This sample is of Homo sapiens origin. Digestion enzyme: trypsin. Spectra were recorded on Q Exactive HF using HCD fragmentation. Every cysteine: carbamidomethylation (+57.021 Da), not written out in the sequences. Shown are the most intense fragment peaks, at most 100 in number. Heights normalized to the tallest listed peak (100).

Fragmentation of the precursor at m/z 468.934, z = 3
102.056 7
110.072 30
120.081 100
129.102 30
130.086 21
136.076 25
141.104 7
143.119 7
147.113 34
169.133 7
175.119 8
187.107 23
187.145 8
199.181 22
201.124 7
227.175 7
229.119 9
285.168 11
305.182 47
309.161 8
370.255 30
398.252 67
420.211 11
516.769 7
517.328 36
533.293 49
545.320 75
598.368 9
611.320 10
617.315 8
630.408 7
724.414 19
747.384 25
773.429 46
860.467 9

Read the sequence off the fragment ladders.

Precursor record: m/z 468.934 | charge 3+ | neutral mass 1403.780 Da.

The y-ion series, read from the C-terminus, with a start of 19.018 (water plus a proton):
y1 147.113: +128.095 = K
y3 305.182: +158.069 = a gap, perhaps A + S, or G + T
y4 420.211: +115.029 = D
y5 533.293: +113.082 = L/I
y7 747.384: +214.091 = a gap, perhaps D + V
y8 860.467: +113.083 = L/I
Gap from the last y ion to MH+: 544.32 = a gap, not read here

b-ion series, N-terminus onward, starting at 1.007 (a proton):
b2 285.168: +284.161 = a gap, perhaps Q + R
b3 398.252: +113.084 = L/I
b4 545.320: +147.068 = F
b6 773.429: +228.109 = a gap, perhaps D + L/I, or E + V, or M + P

Across the two ladders, b 773.429 to the complement of y 747.384: 115.02 = D
Across the two ladders, b 773.429 to the complement of y 533.293: 99.07 = V

Result: <gap 284.161>LFLDVLD<gap 158.069>K, incomplete where a mass is shown. Each L may be isoleucine.

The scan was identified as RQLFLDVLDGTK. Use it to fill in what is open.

- RQ: calculated 284.160, observed 284.161
- GT: calculated 158.069, observed 158.069
Peptide mass: 1403.777 Da (calculated).

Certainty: high
Identified fragments: 120.081 is imm. F, 129.102 is y1-H2O, 130.086 is y1-NH3, 147.113 is y1, 201.124 is int. LD-CO, 229.119 is int. LD, 285.168 is b2, 305.182 is y3, 370.255 is a3, 398.252 is b3, 420.211 is y4, 517.328 is a4, 533.293 is y5, 545.320 is b4, 747.384 is y7, 773.429 is b6, 860.467 is y8